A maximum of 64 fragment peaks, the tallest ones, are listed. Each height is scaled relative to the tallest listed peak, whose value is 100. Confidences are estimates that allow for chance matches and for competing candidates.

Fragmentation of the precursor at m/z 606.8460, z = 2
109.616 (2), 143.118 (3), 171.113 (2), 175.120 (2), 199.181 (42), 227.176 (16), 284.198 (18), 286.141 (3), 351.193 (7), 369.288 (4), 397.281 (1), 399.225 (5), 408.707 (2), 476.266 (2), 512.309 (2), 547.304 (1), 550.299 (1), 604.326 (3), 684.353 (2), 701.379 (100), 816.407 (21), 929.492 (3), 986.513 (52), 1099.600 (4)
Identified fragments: 175.120 -> y1, 476.266 -> y4, 547.304 -> y5, 604.326 -> y6, 701.379 -> y7, 351.193 -> y7^2+, 816.407 -> y8, 408.707 -> y8^2+, 929.492 -> y9, 986.513 -> y10, 1099.600 -> y11, 550.299 -> y11^2+, 227.176 -> b2, 284.198 -> b3, 397.281 -> b4, 512.309 -> b5, 684.353 -> y7-NH3, 199.181 -> a2, 369.288 -> a4, 143.118 -> int. IG-CO, 171.113 -> int. IG, 286.141 -> int. GID, 399.225 -> int. IGID
Match: IIGIDPGAGLMR [99%]
Formula: C53H93N15O15S; Share of listed intensity explained: 99%; Bond coverage: 9 of 11; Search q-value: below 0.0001; Measured neutral mass: 1211.677 Da; Residues the ladder does not order: G9-M11

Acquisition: Species in the dataset: Nitratidesulfovibrio vulgaris str. Hildenborough and Methanococcus maripaludis S2. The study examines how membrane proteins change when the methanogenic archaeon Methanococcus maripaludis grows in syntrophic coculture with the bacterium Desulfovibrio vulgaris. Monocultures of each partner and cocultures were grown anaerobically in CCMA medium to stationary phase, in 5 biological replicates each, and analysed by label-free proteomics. The sample: material: whole cells; medium: CCMA medium, anaerobic, 37 °C; time: stationary phase. The peptides result from digestion with trypsin. Instrument and fragmentation method: Orbitrap Exploris 480, HCD.